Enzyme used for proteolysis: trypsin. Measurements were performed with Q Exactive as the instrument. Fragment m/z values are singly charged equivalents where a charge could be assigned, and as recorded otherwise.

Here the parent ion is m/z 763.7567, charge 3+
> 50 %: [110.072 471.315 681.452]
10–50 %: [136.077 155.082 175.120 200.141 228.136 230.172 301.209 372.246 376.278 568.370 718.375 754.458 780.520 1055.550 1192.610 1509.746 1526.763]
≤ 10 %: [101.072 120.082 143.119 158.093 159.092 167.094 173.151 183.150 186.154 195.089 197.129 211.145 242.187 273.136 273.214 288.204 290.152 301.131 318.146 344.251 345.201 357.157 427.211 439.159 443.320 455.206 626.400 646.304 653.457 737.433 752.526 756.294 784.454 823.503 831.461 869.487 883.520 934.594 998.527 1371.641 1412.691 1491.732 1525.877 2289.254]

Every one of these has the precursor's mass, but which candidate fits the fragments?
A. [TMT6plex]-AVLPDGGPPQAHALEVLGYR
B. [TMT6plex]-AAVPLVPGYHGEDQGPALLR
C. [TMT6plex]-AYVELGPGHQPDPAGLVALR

Best fit: B
Matches among the b and y ions: 2 for A, 17 for B and 3 for C.

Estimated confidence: high, 99%
Matched peaks: {"175.120": "y1", "288.204": "y2", "626.400": "y6", "754.458": "y7", "869.487": "y8", "998.527": "y9", "1055.550": "y10", "1192.610": "y11", "1412.691": "y13", "1509.746": "y14", "301.209": "b1", "372.246": "b2", "471.315": "b3", "568.370": "b4", "681.452": "b5", "780.520": "b6", "934.594": "b8", "158.093": "y1-NH3", "737.433": "y7-NH3", "1491.732": "y14-H2O", "273.214": "a1", "344.251": "a2", "443.320": "a3", "653.457": "a5", "752.526": "a6", "2289.254": "precursor", "155.082": "int. PG", "167.094": "int. HG-CO", "183.150": "int. PL-CO", "195.089": "int. HG", "197.129": "int. VP", "211.145": "int. PL", "273.136": "int. YH-CO", "301.131": "int. YH", "318.146": "int. PGY", "439.159": "int. HGED", "455.206": "int. PGYH", "101.072": "immonium Q", "110.072": "immonium H", "136.077": "immonium Y", "230.172": "tag ion"}